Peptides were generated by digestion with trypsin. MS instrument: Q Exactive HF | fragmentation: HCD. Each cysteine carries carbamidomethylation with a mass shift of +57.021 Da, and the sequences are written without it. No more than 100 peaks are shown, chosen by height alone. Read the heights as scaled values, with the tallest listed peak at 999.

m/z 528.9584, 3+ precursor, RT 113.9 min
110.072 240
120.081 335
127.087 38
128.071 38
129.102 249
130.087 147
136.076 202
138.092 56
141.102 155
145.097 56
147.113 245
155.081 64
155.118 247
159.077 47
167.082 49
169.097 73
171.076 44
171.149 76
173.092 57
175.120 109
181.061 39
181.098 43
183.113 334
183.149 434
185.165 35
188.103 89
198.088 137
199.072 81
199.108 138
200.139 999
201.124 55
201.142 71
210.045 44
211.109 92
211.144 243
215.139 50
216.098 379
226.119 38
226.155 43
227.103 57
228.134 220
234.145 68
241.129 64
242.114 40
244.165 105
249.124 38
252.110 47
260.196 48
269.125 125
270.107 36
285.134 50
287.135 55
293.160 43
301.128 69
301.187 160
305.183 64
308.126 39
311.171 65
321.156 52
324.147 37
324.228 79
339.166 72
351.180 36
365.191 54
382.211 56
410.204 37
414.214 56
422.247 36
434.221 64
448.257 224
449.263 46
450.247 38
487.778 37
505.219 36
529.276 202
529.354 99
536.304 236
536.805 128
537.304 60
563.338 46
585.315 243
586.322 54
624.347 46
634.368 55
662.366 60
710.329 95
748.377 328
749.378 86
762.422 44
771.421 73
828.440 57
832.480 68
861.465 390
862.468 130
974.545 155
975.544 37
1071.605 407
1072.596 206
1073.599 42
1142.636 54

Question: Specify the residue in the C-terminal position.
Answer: Lysine, written K.

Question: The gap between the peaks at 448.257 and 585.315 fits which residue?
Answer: The difference is 137.058, which corresponds to histidine (H), residue mass 137.059.

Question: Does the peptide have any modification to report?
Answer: No, none to report.

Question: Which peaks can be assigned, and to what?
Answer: y1 +K 147.113 | y2 +P 244.165 | y3 +G 301.187 | y4 +F 448.257 | y5 +H 585.315 | y5^2 293.160 | y6 +Y 748.377 | y7 +L 861.465 | y8 +I 974.545 | y8^2 487.778 | y9 +P 1071.605 | y9^2 536.304 | y10 +A 1142.636 | b2 +NL 228.134 | y1-H2O 129.102 | y1-NH3 130.087 | y2-H2O 226.155 | b2-NH3 211.109 | a2 200.139 | GP-CO internal 127.087 | AP-CO internal 141.102 | TA-CO internal 145.097 | GP internal 155.081 | AP internal 169.097 | TA internal 173.092 | PI-CO internal 183.149 | NT-CO internal 188.103 | NT-H2O internal 198.088 | PI internal 211.144 | NT internal 216.098 | NTA-H2O internal 269.125 | HF internal 285.134 | NTA internal 287.135 | YH internal 301.128 | PIL internal 324.228 | LYH internal 414.214 | YHFG internal 505.219 | PILYH internal 624.347 | PILYHF internal 771.421 | H immonium 110.072 | F immonium 120.081 | Y immonium 136.076 | a2 isotope 201.142 | y4 isotope 449.263 | y9^2 isotope 536.805 | y9^2 2nd isotope 537.304 | y5 isotope 586.322 | y6 isotope 749.378 | y7 isotope 862.468 | y8 isotope 975.544

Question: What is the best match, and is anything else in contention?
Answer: NLNTAPILYHFGPK - near certain

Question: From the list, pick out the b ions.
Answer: b2.